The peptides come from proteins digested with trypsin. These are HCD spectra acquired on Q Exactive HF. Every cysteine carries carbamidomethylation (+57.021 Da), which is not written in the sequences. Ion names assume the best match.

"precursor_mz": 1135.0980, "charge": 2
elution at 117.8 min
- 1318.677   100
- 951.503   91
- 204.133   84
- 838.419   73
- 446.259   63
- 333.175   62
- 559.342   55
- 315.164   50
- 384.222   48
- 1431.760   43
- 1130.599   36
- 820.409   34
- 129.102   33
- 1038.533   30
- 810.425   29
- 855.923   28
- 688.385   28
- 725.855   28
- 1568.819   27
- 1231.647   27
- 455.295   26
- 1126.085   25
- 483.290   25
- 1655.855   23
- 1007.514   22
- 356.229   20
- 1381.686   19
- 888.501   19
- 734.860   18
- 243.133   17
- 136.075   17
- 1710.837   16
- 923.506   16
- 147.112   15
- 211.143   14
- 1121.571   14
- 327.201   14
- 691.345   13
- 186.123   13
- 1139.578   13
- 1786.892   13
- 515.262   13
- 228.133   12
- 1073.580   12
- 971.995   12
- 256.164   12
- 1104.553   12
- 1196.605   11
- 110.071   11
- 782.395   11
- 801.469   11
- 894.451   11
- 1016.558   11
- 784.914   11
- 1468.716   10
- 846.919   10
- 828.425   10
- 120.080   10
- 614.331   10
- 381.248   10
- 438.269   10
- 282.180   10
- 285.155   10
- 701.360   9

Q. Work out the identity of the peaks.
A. {"110.07": "immonium H", "129.10": "a2", "147.11": "y1", "186.12": "y2-18", "204.13": "y2", "228.13": "int GVA", "243.13": "int LE", "256.16": "b3", "285.16": "int GVAG", "315.16": "y3-18", "327.20": "b4", "333.18": "y3", "356.23": "a5", "384.22": "b5", "446.26": "y4", "455.30": "a6", "483.29": "b6", "559.34": "y5", "614.33": "b7", "688.39": "y6", "691.35": "b16^2+", "701.36": "b8", "725.86": "b17-18^2+", "734.86": "b17^2+", "782.40": "b18-18^2+", "784.91": "y16^2+", "801.47": "y7", "810.43": "a9", "820.41": "b9-18", "828.43": "y17^2+", "838.42": "b9", "846.92": "b19-18^2+", "855.92": "b19^2+", "888.50": "y8", "923.51": "a10", "951.50": "b10", "972.00": "y20^2+", "1007.51": "y21^2+", "1016.56": "y10", "1038.53": "b11", "1073.58": "y11", "1121.57": "b12-18", "1126.09": "parent-18^2+", "1130.60": "y12", "1139.58": "b12", "1196.61": "b13", "1231.65": "y13", "1318.68": "y14", "1381.69": "b16", "1431.76": "y15", "1468.72": "b17", "1568.82": "y16", "1655.86": "y17", "1710.84": "b19", "1786.89": "y18"}

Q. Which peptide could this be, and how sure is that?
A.
1) VGVAGVMSHISTGGGASLELLEGK 0.99

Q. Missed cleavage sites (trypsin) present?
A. Zero missed sites.

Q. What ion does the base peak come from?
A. The peak at m/z 1318.677 is assigned to y14, which represents the last 14 residues (STGGGASLELLEGK), charge 1+.

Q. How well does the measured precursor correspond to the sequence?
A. Computed m/z 1135.0965, giving +1.4 ppm error.